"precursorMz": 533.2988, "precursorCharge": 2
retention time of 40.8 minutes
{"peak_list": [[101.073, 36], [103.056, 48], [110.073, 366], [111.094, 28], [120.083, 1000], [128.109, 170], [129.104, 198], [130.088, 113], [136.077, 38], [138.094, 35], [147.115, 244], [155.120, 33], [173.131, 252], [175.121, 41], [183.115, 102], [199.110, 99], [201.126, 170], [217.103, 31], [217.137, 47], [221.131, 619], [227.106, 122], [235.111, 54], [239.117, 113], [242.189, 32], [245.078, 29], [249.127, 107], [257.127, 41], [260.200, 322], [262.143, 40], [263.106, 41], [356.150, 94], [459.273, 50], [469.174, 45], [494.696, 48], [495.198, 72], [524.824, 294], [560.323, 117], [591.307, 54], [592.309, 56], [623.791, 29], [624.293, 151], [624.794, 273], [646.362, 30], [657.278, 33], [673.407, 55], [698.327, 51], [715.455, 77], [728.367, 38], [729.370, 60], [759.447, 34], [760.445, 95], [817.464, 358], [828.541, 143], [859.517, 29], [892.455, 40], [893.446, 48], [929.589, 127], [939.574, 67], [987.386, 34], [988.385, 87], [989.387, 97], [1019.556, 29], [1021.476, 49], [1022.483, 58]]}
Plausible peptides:
1. TFGSLTAVNR (confidence 0.90)
Modified residues: none | Monoisotopic mass: 1064.5615 Da | Mass error: +20.2 ppm | Matched intensity: 33% | Species: Carnobacterium divergens | Neutral mass: 1064.583 Da
Peak annotations: F immonium = 120.083 | y1 = 175.121 | a2 = 221.131 | b2 = 249.127 | y4 = 459.273 | y5 = 560.323 | y6 = 673.407 | y7 = 760.445 | y8 = 817.464

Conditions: Five meat-spoiling bacteria (Brochothrix thermosphacta and four lactic acid bacteria of the genera Carnobacterium and Leuconostoc) were grown in a meat simulation medium under constant aeration with air, 100% N2, 30% CO2/70% O2 or 30% CO2/70% N2. The study asks how oxygen and carbon dioxide reshape each species' proteome, using label-free quantitative proteomics of exponential-phase cells from triplicate cultures. Recorded for this sample: material: bacterial cells; medium: meat simulation medium; time: exponential growth phase. Protein digestion was performed with trypsin. Instrument used: Q Exactive HF-X. Fragmentation used: HCD.